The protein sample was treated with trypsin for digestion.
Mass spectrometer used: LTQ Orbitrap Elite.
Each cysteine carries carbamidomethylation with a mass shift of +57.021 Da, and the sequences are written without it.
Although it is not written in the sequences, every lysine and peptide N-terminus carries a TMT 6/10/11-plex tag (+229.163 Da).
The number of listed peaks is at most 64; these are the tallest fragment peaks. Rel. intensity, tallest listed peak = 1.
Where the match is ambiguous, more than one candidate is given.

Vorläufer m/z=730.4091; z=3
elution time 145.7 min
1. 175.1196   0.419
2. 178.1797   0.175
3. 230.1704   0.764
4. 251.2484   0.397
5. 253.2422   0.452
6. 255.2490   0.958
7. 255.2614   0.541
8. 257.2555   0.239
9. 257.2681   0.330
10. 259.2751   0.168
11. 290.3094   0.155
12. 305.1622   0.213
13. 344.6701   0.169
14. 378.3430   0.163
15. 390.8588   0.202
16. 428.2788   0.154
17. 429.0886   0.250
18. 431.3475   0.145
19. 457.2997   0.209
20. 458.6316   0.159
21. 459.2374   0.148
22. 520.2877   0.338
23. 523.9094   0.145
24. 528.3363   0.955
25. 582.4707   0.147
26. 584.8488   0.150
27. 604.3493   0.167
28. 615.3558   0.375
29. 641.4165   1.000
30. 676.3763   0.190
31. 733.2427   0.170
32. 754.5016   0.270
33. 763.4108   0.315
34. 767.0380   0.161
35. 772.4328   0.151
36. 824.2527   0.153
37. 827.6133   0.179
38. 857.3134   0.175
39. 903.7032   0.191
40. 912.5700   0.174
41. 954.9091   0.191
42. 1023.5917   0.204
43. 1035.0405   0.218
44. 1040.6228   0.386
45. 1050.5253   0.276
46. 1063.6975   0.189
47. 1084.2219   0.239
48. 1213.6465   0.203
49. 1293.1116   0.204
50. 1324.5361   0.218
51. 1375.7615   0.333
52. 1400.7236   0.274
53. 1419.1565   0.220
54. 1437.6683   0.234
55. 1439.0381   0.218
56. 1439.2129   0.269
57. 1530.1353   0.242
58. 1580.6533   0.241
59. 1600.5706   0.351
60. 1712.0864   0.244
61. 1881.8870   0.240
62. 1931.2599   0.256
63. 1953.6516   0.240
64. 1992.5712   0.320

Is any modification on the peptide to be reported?
No modifications to list.

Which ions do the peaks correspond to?
175.1196 -> y(1)+ +R | 520.2877 -> y(4)+ +PTF | 676.3763 -> y(6)+ +GV | 763.4108 -> y(7)+ +S | 1050.5253 -> y(10)+ +SAE | 457.2997 -> b(2)+ +NI | 528.3363 -> b(3)+ +A | 641.4165 -> b(4)+ +I | 754.5016 -> b(5)+ +I | 912.5700 -> b(7)+ +TG | 1040.6228 -> b(9)+ +AG | 305.1622 -> y(2)-NH3+ | 1023.5917 -> b(9)-NH3+ | 230.1704 -> cleaved tag

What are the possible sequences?
1. NIAIITGAGVSAESGVPTFR (confidence 99%)